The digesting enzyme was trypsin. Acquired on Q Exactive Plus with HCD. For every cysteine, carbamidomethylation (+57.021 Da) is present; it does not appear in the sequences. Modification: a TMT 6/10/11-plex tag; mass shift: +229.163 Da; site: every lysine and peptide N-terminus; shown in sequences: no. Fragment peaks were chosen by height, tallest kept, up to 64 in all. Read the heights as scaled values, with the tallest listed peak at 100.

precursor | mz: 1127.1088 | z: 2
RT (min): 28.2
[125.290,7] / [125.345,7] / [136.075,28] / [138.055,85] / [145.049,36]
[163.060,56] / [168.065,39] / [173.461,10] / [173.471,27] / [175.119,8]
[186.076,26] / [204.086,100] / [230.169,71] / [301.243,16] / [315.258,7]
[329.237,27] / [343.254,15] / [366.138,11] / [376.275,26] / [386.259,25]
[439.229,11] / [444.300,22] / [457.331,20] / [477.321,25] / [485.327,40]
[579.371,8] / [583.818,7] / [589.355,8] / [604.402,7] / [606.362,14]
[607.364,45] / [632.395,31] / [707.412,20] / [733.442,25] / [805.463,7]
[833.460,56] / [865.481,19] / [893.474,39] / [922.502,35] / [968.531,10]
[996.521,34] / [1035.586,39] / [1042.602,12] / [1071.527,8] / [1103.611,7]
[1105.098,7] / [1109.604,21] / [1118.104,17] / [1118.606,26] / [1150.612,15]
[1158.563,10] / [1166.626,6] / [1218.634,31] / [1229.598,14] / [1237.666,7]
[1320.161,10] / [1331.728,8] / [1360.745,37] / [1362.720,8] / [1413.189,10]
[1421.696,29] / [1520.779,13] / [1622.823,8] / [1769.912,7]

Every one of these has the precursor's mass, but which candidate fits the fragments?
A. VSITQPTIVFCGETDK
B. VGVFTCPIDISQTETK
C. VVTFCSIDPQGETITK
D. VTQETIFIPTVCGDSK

VGVFTCPIDISQTETK, candidate B. Number of matched b and y ions: 2 for A, 18 for B, 3 for C and 2 for D.

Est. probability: 99%
Peak annotations: intact tag (230.169), b(3) (485.327), y(7) (1035.586), b(6) (893.474), y(10) (1360.745), y(6) (922.502), b(9) (1218.634), b(4) (632.395), b(1) (329.237), y(1) (376.275), p-NH3++ (1118.606), b(2) (386.259), y(2) (477.321), b(5) (733.442), y(4) (707.412), a(3) (457.331), a(6) (865.481), p-H2O++ (1118.104), a(1) (301.243), y(8) (1150.612), y(3) (606.362), y(11) (1520.779), b(10) (1331.728), a(4) (604.402), b(8) (1103.611)